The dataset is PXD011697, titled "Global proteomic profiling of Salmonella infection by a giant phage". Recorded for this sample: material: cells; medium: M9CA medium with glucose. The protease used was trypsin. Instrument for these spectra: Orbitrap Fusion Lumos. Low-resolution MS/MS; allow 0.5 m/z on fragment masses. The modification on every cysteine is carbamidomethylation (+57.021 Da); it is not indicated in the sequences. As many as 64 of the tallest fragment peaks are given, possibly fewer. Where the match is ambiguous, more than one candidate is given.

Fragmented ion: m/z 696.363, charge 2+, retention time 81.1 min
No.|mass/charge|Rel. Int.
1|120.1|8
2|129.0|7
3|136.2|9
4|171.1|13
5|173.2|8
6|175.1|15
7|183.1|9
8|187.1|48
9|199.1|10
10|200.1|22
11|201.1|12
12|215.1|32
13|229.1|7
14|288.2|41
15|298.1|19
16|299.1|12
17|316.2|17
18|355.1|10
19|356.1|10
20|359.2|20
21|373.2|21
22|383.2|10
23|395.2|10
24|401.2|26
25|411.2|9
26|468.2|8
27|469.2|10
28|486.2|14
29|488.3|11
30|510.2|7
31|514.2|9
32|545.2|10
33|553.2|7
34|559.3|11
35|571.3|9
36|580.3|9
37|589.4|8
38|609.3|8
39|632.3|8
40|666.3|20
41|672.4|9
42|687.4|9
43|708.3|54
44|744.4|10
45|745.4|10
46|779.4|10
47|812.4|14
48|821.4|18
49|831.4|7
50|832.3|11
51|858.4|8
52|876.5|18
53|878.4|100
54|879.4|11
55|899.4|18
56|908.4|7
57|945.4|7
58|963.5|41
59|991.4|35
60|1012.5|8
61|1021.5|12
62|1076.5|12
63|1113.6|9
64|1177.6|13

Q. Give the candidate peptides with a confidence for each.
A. GDDLLGIYADAIR
Confidence: secure, 98%

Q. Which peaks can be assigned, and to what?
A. 175.1 = y_1 +R, 288.2 = y_2 +I, 359.2 = y_3 +A, 545.2 = y_5 +AD, 708.3 = y_6 +Y, 821.4 = y_7 +I, 411.2 = y_7++, 878.4 = y_8 +G, 991.4 = y_9 +L, 173.2 = b_2 +GD, 401.2 = b_4 +DL, 514.2 = b_5 +L, 571.3 = b_6 +G, 553.2 = b_6-H2O, 666.3 = b_7-H2O, 373.2 = a_4, 486.2 = a_5, 1076.5 = a_11, 687.4 = parent-H2O++, 136.2 = imm. Y, 879.4 = y_8 M+1

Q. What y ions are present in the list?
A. y1, y2, y3, y5, y6, y7, y8 and y9.

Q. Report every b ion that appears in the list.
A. b2, b4, b5 and b6.

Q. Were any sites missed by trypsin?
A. There are none.

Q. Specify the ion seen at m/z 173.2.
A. m/z 173.2 is b_2: the first 2 residues (GD), charge 1+.